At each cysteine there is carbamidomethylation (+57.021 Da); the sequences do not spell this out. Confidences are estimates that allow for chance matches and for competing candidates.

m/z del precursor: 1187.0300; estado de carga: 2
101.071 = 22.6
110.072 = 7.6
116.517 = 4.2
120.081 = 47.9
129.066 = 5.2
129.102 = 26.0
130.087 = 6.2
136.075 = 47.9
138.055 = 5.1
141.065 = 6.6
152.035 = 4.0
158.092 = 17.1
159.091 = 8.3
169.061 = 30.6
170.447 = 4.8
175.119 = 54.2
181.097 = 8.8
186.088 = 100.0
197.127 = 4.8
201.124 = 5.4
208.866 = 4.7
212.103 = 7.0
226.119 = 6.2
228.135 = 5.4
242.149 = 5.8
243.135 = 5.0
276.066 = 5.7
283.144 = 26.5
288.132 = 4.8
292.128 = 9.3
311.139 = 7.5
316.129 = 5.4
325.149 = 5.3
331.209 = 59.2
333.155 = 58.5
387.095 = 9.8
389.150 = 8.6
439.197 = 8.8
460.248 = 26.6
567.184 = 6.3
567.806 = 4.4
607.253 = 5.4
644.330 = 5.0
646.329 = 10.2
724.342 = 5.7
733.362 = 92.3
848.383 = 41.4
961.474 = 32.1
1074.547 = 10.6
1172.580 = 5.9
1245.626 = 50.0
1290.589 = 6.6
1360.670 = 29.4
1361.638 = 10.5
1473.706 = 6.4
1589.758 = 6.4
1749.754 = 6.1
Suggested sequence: GQFYQ(deam)CDLDGNLLDSWEGVR (tentative, 50%); else GQFYQCDLDGNLLDSWEGVR as its M+1 isotope (tentative, 45%)
Taxon: Homo sapiens
Measured neutral mass: 2372.045 Da
Peaks accounted for, assuming the first:
101.071 = 22.6 "Q immonium"
110.072 = 7.6 "unassigned"
116.517 = 4.2 "unassigned"
120.081 = 47.9 "F immonium"
129.066 = 5.2 "unassigned"
129.102 = 26.0 "unassigned"
130.087 = 6.2 "unassigned"
136.075 = 47.9 "Y immonium"
138.055 = 5.1 "unassigned"
141.065 = 6.6 "unassigned"
152.035 = 4.0 "unassigned"
158.092 = 17.1 "a2"
159.091 = 8.3 "W immonium"
169.061 = 30.6 "b2-NH3"
170.447 = 4.8 "unassigned"
175.119 = 54.2 "y1"
181.097 = 8.8 "unassigned"
186.088 = 100.0 "b2"
197.127 = 4.8 "unassigned"
201.124 = 5.4 "unassigned"
208.866 = 4.7 "unassigned"
212.103 = 7.0 "unassigned"
226.119 = 6.2 "unassigned"
228.135 = 5.4 "internal-NL"
242.149 = 5.8 "unassigned"
243.135 = 5.0 "unassigned"
276.066 = 5.7 "internal-CD"
283.144 = 26.5 "internal-FY-CO"
288.132 = 4.8 "unassigned"
292.128 = 9.3 "unassigned"
311.139 = 7.5 "internal-FY"
316.129 = 5.4 "b3-NH3"
325.149 = 5.3 "unassigned"
331.209 = 59.2 "y3"
333.155 = 58.5 "b3"
387.095 = 9.8 "unassigned"
389.150 = 8.6 "internal-CDL"
439.197 = 8.8 "internal-QFY"
460.248 = 26.6 "y4"
567.184 = 6.3 "unassigned"
567.806 = 4.4 "unassigned"
607.253 = 5.4 "b5-H2O"
644.330 = 5.0 "unassigned"
646.329 = 10.2 "y5"
724.342 = 5.7 "unassigned"
733.362 = 92.3 "y6"
848.383 = 41.4 "y7"
961.474 = 32.1 "y8"
1074.547 = 10.6 "y9"
1172.580 = 5.9 "unassigned"
1245.626 = 50.0 "y11"
1290.589 = 6.6 "unassigned"
1360.670 = 29.4 "y12"
1361.638 = 10.5 "unassigned"
1473.706 = 6.4 "y13"
1589.758 = 6.4 "unassigned"
1749.754 = 6.1 "unassigned"

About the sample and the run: The sample under study is from Homo sapiens. Systematic proteome study of primary human endothelial cells and fibroblasts activated with interleukin 1-beta, fractionated into secreted, cytoplasmic and nuclear proteins to define cell type-specific inflammatory signatures. This dataset holds the nuclear protein fraction of stimulated endothelial cells (HUVEC). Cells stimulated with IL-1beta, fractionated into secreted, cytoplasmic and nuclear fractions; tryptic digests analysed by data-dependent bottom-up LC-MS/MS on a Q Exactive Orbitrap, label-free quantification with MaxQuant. Recorded for this sample: strain: HUVEC (primary human umbilical vein endothelial cells); material: endothelial cells; treatment: interleukin 1-beta; extract: nuclear protein fraction; method: label-free DDA, Q Exactive. Digestion of the proteins employed trypsin. The peptide ions were fragmented by HCD.